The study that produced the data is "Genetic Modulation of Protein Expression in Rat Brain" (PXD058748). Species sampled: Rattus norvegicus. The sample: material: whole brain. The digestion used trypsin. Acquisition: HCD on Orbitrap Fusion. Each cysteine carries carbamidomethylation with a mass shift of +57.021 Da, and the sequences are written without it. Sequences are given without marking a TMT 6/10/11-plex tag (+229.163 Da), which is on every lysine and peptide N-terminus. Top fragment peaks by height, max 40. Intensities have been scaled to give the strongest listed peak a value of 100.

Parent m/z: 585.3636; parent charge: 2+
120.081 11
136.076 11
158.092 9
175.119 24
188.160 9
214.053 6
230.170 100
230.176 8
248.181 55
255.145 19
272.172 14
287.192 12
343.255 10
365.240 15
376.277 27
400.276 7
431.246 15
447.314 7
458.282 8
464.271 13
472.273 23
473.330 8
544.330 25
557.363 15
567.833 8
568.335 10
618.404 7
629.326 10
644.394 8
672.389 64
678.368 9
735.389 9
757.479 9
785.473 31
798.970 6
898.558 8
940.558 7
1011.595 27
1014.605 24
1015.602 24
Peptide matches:
1) GSGLQLLPR - 99%
Monoisotopic mass: 1168.7131 Da
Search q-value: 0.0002
Taxon: Rattus norvegicus
Neutral mass: 1168.713 Da
Assignments: {"158.092": "y1-NH3", "175.119": "y1", "230.170": "tag ion", "255.145": "y2-NH3", "272.172": "y2", "287.192": "b1", "431.246": "b3", "544.330": "b4", "644.394": "a5", "672.389": "b5", "757.479": "a6", "785.473": "b6", "898.558": "b7"}